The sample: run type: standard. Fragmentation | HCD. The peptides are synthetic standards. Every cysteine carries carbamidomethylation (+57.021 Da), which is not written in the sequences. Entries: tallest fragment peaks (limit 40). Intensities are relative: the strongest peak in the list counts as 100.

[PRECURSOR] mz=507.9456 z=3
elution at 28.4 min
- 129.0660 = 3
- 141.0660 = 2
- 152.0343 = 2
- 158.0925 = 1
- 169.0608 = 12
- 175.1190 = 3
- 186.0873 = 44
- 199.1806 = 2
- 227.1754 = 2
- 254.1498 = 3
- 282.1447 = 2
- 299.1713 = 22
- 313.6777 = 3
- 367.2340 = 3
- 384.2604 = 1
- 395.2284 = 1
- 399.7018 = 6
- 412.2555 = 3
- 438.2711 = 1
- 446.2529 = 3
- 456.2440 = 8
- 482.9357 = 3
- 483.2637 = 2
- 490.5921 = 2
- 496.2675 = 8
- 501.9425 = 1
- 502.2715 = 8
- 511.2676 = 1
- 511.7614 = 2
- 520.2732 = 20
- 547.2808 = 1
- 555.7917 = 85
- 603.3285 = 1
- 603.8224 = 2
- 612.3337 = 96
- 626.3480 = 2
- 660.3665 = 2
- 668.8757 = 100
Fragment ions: 175.12 y1, 626.35 y5, 313.68 y5^2+, 399.70 y7^2+, 456.24 y8^2+, 520.27 y9^2+, 555.79 y10^2+, 612.33 y11^2+, 668.88 y12^2+, 446.25 y12^3+, 186.09 b2, 299.17 b3, 412.26 b4, 511.27 y9-H2O^2+, 511.76 y9-NH3^2+, 547.28 y10-NH3^2+, 603.33 y11-H2O^2+, 603.82 y11-NH3^2+, 660.37 y12-NH3^2+, 169.06 b2-NH3, 282.14 b3-NH3, 395.23 b4-NH3, 158.09 a2, 384.26 a4, 501.94 prec-H2O^3+, 502.27 prec-NH3^3+, 199.18 int. LL-CO, 227.18 int. LL
Best candidate: GQLLAQLGDSARHR
Estimated probability: 99%
PTMs: none; Mass error: -1.4 ppm; Explained intensity: 94%; Bond coverage: 8 of 13